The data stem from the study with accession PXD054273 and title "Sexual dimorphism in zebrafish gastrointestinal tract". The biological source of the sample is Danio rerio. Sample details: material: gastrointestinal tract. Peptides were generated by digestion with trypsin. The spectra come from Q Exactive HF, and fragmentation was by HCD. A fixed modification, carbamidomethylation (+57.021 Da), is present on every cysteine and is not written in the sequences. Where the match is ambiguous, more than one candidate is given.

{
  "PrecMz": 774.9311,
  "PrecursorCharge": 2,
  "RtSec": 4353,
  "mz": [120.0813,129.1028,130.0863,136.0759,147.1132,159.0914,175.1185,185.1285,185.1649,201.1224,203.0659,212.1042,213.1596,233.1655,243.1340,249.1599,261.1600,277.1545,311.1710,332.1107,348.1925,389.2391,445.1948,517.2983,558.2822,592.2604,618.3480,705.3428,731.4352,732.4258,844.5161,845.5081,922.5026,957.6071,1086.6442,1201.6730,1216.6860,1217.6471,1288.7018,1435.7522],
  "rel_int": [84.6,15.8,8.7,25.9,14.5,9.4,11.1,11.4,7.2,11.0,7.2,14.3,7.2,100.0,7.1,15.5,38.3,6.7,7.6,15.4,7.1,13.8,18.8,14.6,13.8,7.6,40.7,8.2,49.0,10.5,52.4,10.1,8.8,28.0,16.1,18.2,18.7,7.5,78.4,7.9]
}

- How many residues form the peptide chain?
  13 amino acid residues.

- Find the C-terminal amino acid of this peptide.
  K (lysine).

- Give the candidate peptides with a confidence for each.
  LFSDELLLTQLEK [secure, 99%]

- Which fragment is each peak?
  120.0813 Imm-F; 129.1028 y1-H2O; 130.0863 y1-NH3; 147.1132 y1; 203.0659 int(SD); 233.1655 a2; 243.1340 int(EL); 261.1600 b2; 332.1107 int(SDE); 348.1925 b3; 389.2391 y3; 445.1948 int(SDEL); 517.2983 y4; 592.2604 b5; 618.3480 y5; 705.3428 b6; 731.4352 y6; 844.5161 y7; 957.6071 y8; 1086.6442 y9; 1201.6730 y10; 1288.7018 y11

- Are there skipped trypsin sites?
  No site was missed.

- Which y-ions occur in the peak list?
  y1, y3, y4, y5, y6, y7, y8, y9, y10 and y11.